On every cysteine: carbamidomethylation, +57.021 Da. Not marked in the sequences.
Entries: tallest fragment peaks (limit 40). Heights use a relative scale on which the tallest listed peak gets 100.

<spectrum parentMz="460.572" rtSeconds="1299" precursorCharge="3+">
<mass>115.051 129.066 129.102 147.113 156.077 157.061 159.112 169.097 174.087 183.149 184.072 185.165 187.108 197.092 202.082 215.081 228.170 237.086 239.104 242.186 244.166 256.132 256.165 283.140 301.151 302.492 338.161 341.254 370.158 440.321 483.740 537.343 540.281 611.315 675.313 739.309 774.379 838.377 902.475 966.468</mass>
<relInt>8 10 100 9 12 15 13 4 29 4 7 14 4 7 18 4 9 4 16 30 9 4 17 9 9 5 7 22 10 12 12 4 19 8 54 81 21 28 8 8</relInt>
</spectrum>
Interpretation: NSVIKVPM(+15.99)M(+15.99)NSK
Assignment confidence: almost certain
Monoisotopic mass: 1378.6949 Da | Intensity explained: 70% | Bond coverage: 6 of 11 | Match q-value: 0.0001 | Measured neutral mass: 1378.694 Da | Stretches of unproven order: N1-S2, P7-S11
Assigned peaks: y1-H2O+ (129.102), y1+ (147.113), a2+ (174.087), b2-H2O+ (184.072), b2+ (202.082), b3-H2O+ (283.140), b3+ (301.151), y6-CH4SO++ (338.161), int VIK (341.254), y6++ (370.158), int VIKV (440.321), y8++ (483.740), y9++ (540.281), y6-CH4SO+ (675.313), y6+ (739.309), y7-CH4SO+ (774.379), y7+ (838.377), y8-CH4SO+ (902.475), y8+ (966.468)

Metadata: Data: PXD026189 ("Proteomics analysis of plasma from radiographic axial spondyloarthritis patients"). Sample organism: Homo sapiens. The sample was digested using trypsin. The data come from Q Exactive HF.